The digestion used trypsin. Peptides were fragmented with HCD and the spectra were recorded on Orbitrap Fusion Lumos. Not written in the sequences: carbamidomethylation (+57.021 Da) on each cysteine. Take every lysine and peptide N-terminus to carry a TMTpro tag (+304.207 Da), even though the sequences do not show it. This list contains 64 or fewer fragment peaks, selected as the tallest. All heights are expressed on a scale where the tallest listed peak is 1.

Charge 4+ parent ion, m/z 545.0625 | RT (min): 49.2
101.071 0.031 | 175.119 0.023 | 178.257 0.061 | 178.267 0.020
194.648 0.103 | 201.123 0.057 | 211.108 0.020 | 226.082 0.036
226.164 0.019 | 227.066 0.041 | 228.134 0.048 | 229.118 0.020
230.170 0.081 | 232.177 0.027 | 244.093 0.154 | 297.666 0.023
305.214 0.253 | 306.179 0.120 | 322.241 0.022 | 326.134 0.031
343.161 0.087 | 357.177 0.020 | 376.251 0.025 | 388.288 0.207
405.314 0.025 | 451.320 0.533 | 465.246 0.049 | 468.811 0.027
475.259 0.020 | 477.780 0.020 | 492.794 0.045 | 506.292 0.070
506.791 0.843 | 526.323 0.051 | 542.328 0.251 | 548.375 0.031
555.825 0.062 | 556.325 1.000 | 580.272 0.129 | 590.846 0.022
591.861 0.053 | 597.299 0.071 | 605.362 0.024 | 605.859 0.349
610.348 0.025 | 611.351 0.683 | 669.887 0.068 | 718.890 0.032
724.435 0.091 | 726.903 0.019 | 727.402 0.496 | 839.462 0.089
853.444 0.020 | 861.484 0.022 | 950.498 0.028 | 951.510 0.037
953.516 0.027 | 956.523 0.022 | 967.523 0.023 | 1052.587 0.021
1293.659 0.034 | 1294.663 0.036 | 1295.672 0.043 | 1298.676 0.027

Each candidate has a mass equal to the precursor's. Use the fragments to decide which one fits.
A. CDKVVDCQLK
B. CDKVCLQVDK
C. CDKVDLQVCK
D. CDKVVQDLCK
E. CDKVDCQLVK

Candidate D: CDKVVQDLCK. Matched b and y ions by option: 8 for A, 6 for B, 8 for C, 14 for D and 6 for E.

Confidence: very strong, 99%
Fragment ions:
451.320  y1
226.164  y1++
611.351  y2
306.179  y2++
724.435  y3
839.462  y4
967.523  y5
465.246  b1
580.272  b2
506.791  b3++
556.325  b4++
605.859  b5++
669.887  b6++
727.402  b7++
297.666  y2-NH3++
950.498  y5-NH3
475.259  y5-H2O++
718.890  b7-NH3++
201.123  DL-CO internal
228.134  VQ internal
229.118  DL internal
244.093  QD internal
343.161  VQD internal
357.177  QDL internal
101.071  imm(Q)
305.214  cleaved tag